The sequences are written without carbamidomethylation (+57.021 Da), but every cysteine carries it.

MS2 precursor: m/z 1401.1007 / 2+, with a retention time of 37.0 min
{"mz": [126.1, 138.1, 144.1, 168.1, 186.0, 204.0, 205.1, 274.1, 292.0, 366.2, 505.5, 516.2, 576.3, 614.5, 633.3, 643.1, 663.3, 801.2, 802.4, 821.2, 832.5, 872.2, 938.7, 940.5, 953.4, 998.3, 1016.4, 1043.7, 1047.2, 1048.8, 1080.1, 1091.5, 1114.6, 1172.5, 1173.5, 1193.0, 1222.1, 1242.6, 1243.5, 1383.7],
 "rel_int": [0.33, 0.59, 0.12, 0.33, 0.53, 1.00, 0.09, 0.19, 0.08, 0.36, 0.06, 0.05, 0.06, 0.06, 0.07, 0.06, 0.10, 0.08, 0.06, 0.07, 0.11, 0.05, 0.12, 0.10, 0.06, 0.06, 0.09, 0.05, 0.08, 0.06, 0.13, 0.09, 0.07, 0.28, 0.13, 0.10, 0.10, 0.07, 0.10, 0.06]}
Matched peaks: y5 = 576.3 | y6 +G = 633.3 | y9 +GAA = 832.5 | y12 +PQD = 1172.5 | b6 = 516.2 | b11 = 1016.4 | b8-NH3 = 643.1 | b11-H2O = 998.3 | y12 iso1 = 1173.5
Peptide candidates:
1. CGSGGPGSCPVPQECVPQDGAAGAGLCR (confidence 90%)
Modified residues: only the fixed ones | Chemical formula: C110H177N37O41S4 | Monoisotopic mass: 2800.1786 Da | Intensity explained: 15% | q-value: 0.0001 | Protein match: Multiple epidermal growth factor-like domains protein 8 (MEGF8, Q7Z7M0) | Taxon: Homo sapiens

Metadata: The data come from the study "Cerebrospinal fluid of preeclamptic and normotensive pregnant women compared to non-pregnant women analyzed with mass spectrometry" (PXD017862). organism=Homo sapiens. Recorded for this sample: material: cerebrospinal fluid; clinical group: preeclampsia. Digestion of the proteins employed trypsin. The spectra were recorded on Orbitrap Fusion Lumos. The fragment scans are low resolution (about ±0.5 m/z).